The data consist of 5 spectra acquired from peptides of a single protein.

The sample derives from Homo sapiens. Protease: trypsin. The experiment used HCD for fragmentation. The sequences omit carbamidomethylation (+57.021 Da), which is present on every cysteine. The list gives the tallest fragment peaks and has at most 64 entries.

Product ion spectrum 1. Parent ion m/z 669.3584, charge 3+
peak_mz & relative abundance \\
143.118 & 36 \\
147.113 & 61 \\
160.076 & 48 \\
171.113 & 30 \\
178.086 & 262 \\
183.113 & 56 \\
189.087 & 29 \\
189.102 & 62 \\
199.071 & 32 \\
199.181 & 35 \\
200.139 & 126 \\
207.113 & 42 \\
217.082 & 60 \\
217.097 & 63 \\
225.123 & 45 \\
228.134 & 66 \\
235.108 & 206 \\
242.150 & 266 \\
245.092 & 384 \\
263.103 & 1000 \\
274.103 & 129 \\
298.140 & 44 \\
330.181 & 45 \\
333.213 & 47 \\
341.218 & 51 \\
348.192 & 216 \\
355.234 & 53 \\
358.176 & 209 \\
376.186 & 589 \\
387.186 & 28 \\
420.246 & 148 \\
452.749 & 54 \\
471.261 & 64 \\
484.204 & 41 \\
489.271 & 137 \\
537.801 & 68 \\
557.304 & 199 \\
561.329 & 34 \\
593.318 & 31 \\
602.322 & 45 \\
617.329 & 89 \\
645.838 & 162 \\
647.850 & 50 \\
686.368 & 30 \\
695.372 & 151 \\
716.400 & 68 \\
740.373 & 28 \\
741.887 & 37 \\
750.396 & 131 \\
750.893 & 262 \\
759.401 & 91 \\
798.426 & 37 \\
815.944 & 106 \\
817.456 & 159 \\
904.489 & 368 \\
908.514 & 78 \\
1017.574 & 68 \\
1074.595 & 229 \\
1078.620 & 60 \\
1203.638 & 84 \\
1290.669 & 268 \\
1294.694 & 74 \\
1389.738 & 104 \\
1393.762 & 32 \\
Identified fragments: y1 147.113, y3 333.213, y4 420.246, y5 557.304, y7 817.456, y8 904.489, y8 2+ 452.749, y9 1017.574, y10 1074.595, y10 2+ 537.801, y11 1203.638, y11 2+ 602.322, y12 1290.669, y12 2+ 645.838, y13 1389.738, y13 2+ 695.372, y14 2+ 759.401, y15 2+ 815.944, b2 263.103, b3 376.186, b4 489.271, b5 617.329, b6 716.400, y11-H2O 2+ 593.318, y13-H2O 2+ 686.368, y14-H2O 2+ 750.396, y14-NH3 2+ 750.893, b2-H2O 245.092, b3-H2O 358.176, b4-H2O 471.261, a1 178.086, a2 235.108, a3 348.192, internal GL-CO 143.118, internal GL 171.113, internal SE-CO 189.087, internal SE-H2O 199.071, internal QV-CO 200.139, internal SE 217.082, internal QV 228.134, internal LQ 242.150, internal SEG 274.103, internal LQV 341.218, internal LLQ 355.234, internal SEGL 387.186
Rank 1: [+42.0106]-YGLLQVSEGLSFLHSSVK - 0.99

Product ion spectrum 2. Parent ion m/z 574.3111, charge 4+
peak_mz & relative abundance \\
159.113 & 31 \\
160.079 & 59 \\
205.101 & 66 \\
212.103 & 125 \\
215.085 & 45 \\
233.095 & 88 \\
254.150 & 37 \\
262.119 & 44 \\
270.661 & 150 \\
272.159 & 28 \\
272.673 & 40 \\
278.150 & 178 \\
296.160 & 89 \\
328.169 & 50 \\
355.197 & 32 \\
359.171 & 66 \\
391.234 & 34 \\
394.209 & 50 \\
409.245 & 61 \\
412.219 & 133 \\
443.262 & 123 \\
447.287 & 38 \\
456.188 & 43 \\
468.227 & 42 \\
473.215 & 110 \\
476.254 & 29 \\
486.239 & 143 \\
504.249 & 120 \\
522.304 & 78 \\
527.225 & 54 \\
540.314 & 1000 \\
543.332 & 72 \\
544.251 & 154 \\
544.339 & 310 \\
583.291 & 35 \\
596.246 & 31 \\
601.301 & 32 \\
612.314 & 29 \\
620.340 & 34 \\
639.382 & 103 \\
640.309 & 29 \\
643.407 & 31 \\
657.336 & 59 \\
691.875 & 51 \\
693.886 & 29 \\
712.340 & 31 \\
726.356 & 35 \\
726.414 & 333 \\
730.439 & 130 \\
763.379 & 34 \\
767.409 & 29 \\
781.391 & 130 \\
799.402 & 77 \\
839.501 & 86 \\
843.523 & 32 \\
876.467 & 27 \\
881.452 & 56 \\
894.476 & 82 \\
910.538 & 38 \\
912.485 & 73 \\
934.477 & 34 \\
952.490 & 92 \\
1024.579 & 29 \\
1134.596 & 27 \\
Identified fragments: y5 443.262, y6 540.314, y6 2+ 270.661, y7 639.382, y8 726.414, y9 839.501, y10 910.538, y11 1024.579, y14 2+ 691.875, b2 233.095, b5 504.249, b6 601.301, b8 799.402, b9 912.485, y8-NH3 2+ 355.197, b2-H2O 215.085, b3-H2O 328.169, b5-H2O 486.239, b6-H2O 583.291, b8-H2O 781.391, b9-H2O 894.476, a2 205.101, a5 476.254, internal PN 212.103, internal TLG-H2O 254.150, internal NF 262.119, internal TLG 272.159, internal TPP-H2O 278.150, internal TPP 296.160, internal PNF 359.171, internal PPAGA 394.209, internal PPTL 409.245, internal PNFN 473.215, internal PNFNA 544.251, internal PPTLPN 620.340, internal PNFNAL 657.336
Rank 1: MTLGTPPTLPNFNALSVPPAGAK - 0.99

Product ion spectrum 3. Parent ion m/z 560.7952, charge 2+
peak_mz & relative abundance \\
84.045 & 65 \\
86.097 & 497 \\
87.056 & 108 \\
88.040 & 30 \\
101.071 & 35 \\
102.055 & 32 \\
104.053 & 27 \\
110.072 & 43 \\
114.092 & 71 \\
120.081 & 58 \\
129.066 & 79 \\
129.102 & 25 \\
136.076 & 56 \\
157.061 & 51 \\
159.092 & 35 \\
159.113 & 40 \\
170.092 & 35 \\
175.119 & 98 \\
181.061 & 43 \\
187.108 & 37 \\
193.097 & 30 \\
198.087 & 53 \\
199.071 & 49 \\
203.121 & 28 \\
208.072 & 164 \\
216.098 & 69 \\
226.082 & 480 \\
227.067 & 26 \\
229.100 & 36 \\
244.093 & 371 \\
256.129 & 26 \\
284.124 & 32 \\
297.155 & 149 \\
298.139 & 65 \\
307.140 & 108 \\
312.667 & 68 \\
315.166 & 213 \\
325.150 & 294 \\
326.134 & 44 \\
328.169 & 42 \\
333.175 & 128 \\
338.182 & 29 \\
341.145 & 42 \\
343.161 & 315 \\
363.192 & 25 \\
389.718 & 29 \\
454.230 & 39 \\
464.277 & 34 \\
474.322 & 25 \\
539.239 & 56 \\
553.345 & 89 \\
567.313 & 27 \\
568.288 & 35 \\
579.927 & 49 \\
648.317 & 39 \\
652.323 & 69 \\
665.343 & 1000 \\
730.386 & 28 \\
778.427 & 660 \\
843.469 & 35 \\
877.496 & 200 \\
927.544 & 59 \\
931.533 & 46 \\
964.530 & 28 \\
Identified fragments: y1 175.119, y2 338.182, y4 568.288, y5 665.343, y5 2+ 333.175, y6 778.427, y6 2+ 389.718, y7 877.496, y8 964.530, b1 157.061, b2 244.093, b3 343.161, y5-NH3 648.317, b2-H2O 226.082, b2-NH3 227.067, b3-H2O 325.150, b3-NH3 326.134, a1 129.066, a2 216.098, a3 315.166, internal SV-CO 159.113, internal SV 187.108, internal PM 229.100, internal PMV 328.169, imm(L/I) 86.097, imm(N) 87.056, imm(M) 104.053, imm(Y) 136.076
Rank 1: [+42.0106]-NSVLPMVYR - 0.99

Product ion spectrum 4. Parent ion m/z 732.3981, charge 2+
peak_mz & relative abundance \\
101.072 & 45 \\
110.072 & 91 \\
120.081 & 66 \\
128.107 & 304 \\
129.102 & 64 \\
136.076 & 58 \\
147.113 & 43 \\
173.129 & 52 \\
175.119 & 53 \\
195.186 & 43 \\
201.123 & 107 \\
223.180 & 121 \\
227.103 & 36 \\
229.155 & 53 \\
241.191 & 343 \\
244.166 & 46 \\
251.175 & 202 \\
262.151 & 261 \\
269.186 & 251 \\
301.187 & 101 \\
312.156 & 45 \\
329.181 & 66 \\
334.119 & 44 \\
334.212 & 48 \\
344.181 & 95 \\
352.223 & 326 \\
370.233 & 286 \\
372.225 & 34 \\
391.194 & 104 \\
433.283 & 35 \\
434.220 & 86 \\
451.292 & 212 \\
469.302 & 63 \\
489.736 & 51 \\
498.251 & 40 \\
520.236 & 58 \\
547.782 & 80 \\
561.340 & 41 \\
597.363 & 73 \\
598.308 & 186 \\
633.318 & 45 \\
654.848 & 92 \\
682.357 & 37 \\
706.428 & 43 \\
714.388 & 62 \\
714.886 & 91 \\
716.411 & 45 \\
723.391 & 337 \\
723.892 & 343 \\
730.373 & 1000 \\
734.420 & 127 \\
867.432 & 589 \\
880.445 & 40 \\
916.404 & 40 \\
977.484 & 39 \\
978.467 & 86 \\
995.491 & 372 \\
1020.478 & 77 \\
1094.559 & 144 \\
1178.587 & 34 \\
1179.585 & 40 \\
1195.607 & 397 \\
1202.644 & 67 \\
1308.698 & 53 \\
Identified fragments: y1 175.119, y2 262.151, y3 391.194, y4 520.236, y5 633.318, y6 730.373, y7 867.432, y7 2+ 434.220, y8 995.491, y8 2+ 498.251, y9 1094.559, y9 2+ 547.782, y10 1195.607, y10 2+ 598.308, y11 1308.698, y11 2+ 654.848, b2 269.186, b3 370.233, b4 469.302, b5 597.363, b6 734.420, b10 1202.644, y8-H2O 977.484, y8-NH3 978.467, y8-NH3 2+ 489.736, y10-NH3 1178.587, b2-H2O 251.175, b3-H2O 352.223, b4-H2O 451.292, b6-H2O 716.411, a1 128.107, a2 241.191, a6 706.428, p-H2O 2+ 723.391, internal TV-CO 173.129, internal TV 201.123, internal TVQ 329.181, imm(Q) 101.072, imm(H) 110.072, p-H2O 2+ iso1 723.892, y10-NH3 iso1 1179.585
Rank 1: [+42.0106]-LLTVQHPLEESR - 0.99

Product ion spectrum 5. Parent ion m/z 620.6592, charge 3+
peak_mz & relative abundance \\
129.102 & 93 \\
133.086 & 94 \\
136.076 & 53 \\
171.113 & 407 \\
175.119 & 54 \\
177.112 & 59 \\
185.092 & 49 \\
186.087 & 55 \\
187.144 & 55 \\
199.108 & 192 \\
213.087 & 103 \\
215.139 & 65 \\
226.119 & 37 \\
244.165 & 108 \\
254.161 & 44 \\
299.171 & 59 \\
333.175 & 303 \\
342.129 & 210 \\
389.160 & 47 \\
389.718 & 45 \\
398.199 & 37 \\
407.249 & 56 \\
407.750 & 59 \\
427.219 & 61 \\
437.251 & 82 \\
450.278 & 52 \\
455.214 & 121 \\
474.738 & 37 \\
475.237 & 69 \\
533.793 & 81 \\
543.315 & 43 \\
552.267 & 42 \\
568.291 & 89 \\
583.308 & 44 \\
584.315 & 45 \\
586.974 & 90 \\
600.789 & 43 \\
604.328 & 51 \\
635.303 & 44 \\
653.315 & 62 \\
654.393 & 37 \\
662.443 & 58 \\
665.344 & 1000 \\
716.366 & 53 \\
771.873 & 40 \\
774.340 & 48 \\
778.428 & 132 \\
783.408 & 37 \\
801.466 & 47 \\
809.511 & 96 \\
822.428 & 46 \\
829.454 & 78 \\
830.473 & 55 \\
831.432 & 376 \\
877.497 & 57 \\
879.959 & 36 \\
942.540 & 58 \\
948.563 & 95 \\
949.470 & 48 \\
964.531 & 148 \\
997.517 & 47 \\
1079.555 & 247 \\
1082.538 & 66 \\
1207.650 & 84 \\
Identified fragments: y1 175.119, y3 437.251, y4 568.291, y5 665.344, y5 2+ 333.175, y6 778.428, y6 2+ 389.718, y7 877.497, y8 964.531, y9 1079.555, y10 1207.650, y10 2+ 604.328, y14 2+ 831.432, y15 2+ 879.959, y15 3+ 586.974, b2 199.108, b6 653.315, b10 1082.538, y14-H2O 2+ 822.428, b6-H2O 635.303, a2 171.113, internal PD-CO 185.092, internal PD 213.087, internal PDE 342.129, internal PDEI 455.214, internal PPDEI 552.267, internal PDEIK 583.308, imm(Y) 136.076
Rank 1: TPPDEIKN[+0.9840]SVLPMVYR - 0.99

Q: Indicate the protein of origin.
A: SCY1-like protein 2 (SCYL2, Q6P3W7).

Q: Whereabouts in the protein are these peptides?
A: LLTVQHPLEESR (101-112), YGLLQVSEGLSFLHSSVK (156-173), TPPDEIKNSVLPMVYR (440-455), NSVLPMVYR (447-455), MTLGTPPTLPNFNALSVPPAGAK (806-828).

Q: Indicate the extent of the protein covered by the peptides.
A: Residues covered: 69; residues in the protein: 929; coverage: 7%.